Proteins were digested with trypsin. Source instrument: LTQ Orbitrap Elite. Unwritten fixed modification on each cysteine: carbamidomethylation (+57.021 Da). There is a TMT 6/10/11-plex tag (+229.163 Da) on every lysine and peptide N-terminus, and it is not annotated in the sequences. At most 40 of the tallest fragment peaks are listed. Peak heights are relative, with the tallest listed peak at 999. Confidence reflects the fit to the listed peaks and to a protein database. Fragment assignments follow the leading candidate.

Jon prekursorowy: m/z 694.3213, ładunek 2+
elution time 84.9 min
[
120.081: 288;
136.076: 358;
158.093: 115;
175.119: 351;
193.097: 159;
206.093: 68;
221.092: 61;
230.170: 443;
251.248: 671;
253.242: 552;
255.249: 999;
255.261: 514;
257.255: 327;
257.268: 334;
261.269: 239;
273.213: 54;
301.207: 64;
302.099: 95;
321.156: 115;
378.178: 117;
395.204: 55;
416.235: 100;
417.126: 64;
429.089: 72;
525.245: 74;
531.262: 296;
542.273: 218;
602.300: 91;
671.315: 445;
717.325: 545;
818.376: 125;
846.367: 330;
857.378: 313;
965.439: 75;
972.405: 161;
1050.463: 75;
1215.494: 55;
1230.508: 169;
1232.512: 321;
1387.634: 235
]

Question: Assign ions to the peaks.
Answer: 120.081 = F immonium, 136.076 = Y immonium, 158.093 = y1-NH3, 175.119 = y1, 193.097 = int(GY-CO), 221.092 = int(GY), 230.170 = whole tag, 273.213 = a1, 301.207 = b1, 302.099 = int(DDA), 321.156 = y2-NH3, 378.178 = y3-NH3, 395.204 = y3, 416.235 = b2, 417.126 = int(DDAD), 525.245 = y4-NH3, 531.262 = b3, 542.273 = y4, 602.300 = b4, 671.315 = y5, 717.325 = b5, 818.376 = a6, 846.367 = b6, 857.378 = y7, 972.405 = y8, 1050.463 = b8, 1387.634 = p

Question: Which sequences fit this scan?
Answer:
- ADDADEFGYR, 99%